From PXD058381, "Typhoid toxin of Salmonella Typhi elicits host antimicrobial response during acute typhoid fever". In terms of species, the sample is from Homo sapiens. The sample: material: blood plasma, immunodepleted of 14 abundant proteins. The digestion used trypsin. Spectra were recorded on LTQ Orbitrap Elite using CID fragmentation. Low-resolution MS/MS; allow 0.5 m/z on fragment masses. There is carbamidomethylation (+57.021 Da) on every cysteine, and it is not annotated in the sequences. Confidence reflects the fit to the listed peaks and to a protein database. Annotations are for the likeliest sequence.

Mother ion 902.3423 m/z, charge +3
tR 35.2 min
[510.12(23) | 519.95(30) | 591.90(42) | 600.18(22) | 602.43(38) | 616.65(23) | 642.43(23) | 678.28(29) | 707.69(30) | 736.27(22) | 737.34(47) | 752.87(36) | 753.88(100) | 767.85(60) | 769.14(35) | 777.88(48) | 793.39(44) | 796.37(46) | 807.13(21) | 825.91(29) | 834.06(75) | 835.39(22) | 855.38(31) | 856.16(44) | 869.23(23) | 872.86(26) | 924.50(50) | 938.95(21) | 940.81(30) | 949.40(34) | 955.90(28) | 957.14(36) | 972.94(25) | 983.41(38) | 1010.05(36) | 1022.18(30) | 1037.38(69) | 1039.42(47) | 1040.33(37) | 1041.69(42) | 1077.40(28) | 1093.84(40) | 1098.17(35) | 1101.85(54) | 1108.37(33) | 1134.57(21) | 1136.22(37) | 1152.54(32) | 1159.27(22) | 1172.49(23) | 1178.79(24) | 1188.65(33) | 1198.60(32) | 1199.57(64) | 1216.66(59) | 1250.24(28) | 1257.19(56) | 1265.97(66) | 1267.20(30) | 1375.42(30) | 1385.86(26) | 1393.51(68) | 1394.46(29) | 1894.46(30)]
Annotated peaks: 678.28 -> y5, 793.39 -> y6 +D, 1037.38 -> y8 +ED, 1152.54 -> y9 +D, 1393.51 -> y12 +D[Dehydrated]GS, 753.88 -> y13^2 +L, 834.06 -> y14^2 +C, 1041.69 -> y18^2, 1098.17 -> y19^2 +N, 1178.79 -> y20^2 +C, 796.37 -> b7, 924.50 -> b8 +Q, 1039.42 -> b9 +D, 1199.57 -> b10 +C, 600.18 -> b10^2, 957.14 -> b17^2, 1159.27 -> b20^2 +DCE, 1216.66 -> b21^2 +D, 1265.97 -> b22^2 +V, 825.91 -> b15-18^2, 1040.33 -> b9+i, 1394.46 -> y12+i
Leading candidate: HLVCNGDQDCLD[Dehydrated]GSDEDDCEDVR
Chance of being right: 45%
Lower-ranked matches: HLVCNGDQDCLDGSD[Dehydrated]EDDCEDVR (20%); HLVCNGDQDCLDGS[Dehydrated]DEDDCEDVR (20%)
Localization is not certain.
From protein: Complement component C8 alpha chain (C8A, P07357)
Location: 112-134